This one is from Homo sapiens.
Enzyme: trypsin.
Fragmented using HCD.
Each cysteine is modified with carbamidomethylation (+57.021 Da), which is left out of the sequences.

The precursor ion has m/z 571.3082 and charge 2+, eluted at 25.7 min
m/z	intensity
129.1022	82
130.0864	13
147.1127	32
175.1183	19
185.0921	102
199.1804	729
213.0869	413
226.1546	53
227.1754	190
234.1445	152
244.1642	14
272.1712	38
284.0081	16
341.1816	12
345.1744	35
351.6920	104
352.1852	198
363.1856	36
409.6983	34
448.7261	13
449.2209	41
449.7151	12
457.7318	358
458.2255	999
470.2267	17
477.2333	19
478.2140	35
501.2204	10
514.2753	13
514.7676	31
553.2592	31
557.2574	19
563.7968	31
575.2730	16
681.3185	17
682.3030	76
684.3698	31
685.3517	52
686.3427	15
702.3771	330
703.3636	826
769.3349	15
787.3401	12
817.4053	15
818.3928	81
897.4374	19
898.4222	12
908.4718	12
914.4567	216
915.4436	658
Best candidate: LIPDPKN[Deamidated]ESK (very high, 99%)
Modified residues: deamidation on N7
Molecular formula: C50H84N12O18
Bond coverage: 8 of 9
Observed mass: 1140.602 Da
Peak annotations:
y1-18: 129.1022
y1-17: 130.0864
y1: 147.1127
int. PD-28: 185.0921
a2: 199.1804
int. PD: 213.0869
int. PK: 226.1546
b2: 227.1754
y2: 234.1445
int. DPK: 341.1816
y3-18: 345.1744
y6^2+: 352.1852
y3: 363.1856
y7^2+: 409.6983
y8-18^2+: 449.2209
y8-17^2+: 449.7151
y8^2+: 458.2255
int. PKN[Deamidated]E: 470.2267
y4: 478.2140
y9^2+: 514.7676
int. PDPKN[Deamidated]: 553.2592
int. PKN[Deamidated]ES: 557.2574
int. PDPKN[Deamidated]E: 682.3030
y6-18: 685.3517
y6-17: 686.3427
y6: 703.3636
y7: 818.3928
y8-18: 897.4374
y8-17: 898.4222
b8: 908.4718
y8: 915.4436